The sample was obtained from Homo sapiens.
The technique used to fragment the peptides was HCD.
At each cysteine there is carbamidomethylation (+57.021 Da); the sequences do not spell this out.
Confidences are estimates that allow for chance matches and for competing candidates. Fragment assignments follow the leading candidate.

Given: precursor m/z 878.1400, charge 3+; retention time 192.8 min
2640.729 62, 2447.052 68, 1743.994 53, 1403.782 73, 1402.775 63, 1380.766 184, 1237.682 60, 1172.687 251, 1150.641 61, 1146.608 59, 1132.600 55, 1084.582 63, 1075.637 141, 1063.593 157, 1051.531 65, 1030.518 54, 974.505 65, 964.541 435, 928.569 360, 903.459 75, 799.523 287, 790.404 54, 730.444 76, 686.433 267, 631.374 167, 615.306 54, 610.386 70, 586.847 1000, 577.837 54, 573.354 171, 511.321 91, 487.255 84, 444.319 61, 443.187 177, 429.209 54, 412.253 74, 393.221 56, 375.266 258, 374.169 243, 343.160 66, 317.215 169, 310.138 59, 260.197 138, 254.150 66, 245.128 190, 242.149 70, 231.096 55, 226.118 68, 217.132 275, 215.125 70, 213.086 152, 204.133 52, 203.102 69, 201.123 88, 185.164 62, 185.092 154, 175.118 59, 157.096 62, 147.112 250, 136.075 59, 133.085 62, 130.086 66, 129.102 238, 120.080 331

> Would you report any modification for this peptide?
Yes, the peptide has carbamylation on the N-terminus.

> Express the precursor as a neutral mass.
The expression (m/z − 1.00728) × 3 evaluates to 2631.398 Da.

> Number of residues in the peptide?
Residues: 22.

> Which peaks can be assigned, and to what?
y1 +K 147.112 | y2 +L 260.197 | y4 +AL 444.319 | y5 +E 573.354 | y6 +I 686.433 | y7 +L 799.523 | y8 +E 928.569 | y9 +F 1075.637 | y10 +P 1172.687 | y10++ 586.847 | y12 +ET 1402.775 | b8++ 487.255 | b17++ 1030.518 | y1-H2O 129.102 | y1-NH3 130.086 | y10-H2O++ 577.837 | internal-LS 201.123 | internal-ET-CO 203.102 | internal-ET-H2O 213.086 | internal-PF-CO 217.132 | internal-ET 231.096 | internal-QL 242.149 | internal-PF 245.128 | internal-PFE 374.169 | imm F 120.080 | y12 13C 1403.782

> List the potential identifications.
{"[Carbamyl]-RLSMSQLNEKETPFELIEALLK": "90%"}
Probable co-eluting peptide: VLQAVVDSLQGGLDSSVSFVSQVLGK, 3+, precursor 878.14. Ions: y2 204.133 | y3 317.215 | b4 412.253 | b5 511.321 | b6 610.386 | y6 631.374 | y7 730.444 | y9 964.541 | y11 1150.641